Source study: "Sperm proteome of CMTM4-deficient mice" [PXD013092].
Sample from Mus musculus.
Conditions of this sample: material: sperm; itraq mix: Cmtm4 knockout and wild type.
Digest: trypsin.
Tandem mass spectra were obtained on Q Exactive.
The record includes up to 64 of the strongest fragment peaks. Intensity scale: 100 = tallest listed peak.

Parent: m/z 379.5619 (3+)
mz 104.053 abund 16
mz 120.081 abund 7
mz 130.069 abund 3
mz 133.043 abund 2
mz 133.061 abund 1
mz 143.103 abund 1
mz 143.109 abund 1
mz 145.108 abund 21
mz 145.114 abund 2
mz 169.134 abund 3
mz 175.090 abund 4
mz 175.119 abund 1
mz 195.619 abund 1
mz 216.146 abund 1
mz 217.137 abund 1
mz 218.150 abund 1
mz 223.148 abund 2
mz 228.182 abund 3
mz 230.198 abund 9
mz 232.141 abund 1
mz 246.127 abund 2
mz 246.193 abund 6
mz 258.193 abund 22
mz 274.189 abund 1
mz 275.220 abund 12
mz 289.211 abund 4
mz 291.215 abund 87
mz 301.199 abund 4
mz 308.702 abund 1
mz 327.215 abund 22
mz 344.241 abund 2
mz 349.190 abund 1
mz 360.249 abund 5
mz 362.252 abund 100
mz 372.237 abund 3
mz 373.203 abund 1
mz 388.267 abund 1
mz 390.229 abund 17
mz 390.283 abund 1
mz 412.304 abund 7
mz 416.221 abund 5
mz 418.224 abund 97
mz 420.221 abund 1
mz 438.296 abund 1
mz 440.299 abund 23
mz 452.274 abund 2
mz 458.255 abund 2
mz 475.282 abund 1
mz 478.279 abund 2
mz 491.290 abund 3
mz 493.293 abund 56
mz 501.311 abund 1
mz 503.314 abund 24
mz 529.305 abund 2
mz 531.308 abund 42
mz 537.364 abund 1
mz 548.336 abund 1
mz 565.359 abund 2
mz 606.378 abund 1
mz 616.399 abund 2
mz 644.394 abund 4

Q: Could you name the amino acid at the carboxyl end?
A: Lysine, symbol K.

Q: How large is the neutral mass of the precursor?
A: First m/z − 1.00728, then × 3: 1135.664 Da.

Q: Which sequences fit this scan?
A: (itraq4)-LC(cam)LIMAK(itraq4)
Match confidence: very strong, 99%

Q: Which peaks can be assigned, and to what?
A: 104.053: imm(M), 133.043: imm(C(cam)), 145.108: tag ion, 230.198: a(1), 258.193: b(1), 274.189: y(1)-NH3, 291.215: y(1), 344.241: y(2)-H2O, 362.252: y(2), 390.229: a(2), 418.224: b(2), 475.282: y(3)-H2O, 493.293: y(3), 503.314: a(3), 531.308: b(3), 606.378: y(4), 616.399: a(4), 644.394: b(4)

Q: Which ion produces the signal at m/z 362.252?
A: You are looking at y(2) at m/z 362.252, which corresponds to the last 2 residues (AK), charge 1+.

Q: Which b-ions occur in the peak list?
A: b1, b2, b3 and b4.